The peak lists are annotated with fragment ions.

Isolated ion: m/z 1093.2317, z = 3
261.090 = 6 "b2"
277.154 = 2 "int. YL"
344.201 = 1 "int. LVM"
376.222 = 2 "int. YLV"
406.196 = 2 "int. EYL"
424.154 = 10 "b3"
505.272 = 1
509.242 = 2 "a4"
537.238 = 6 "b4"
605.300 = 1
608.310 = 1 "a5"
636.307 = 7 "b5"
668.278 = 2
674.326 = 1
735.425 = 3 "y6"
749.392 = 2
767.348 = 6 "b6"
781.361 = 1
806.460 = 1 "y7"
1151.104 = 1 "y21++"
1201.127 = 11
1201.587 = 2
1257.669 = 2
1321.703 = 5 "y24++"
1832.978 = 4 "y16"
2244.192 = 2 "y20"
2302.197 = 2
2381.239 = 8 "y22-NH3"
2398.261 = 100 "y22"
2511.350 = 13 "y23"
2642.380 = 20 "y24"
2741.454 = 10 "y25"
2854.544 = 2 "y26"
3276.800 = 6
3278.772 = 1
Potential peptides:
#1 MEYLVMLPGPTNVPNRVMNAMLAPVINHR: 90%
Modifications: none
Chemical formula: C144H237N41O38S4
Calculated mass: 3276.6756 Da
Error: -0.7 ppm
Cleavages seen: 11 of 28
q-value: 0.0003
Species: Nitrososphaera viennensis

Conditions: The biological material was derived from Nitrososphaera viennensis EN76. Sample conditions: strain: EN76; material: cells; treatment: copper limitation (TETA chelator); time: 13 days; extract: TRIzol protein extract. Digestion of the proteins employed trypsin. Instrument used: Q Exactive Plus. These are deconvoluted peaks, so an ion of higher charge, the precursor included, can appear at its 1+ m/z.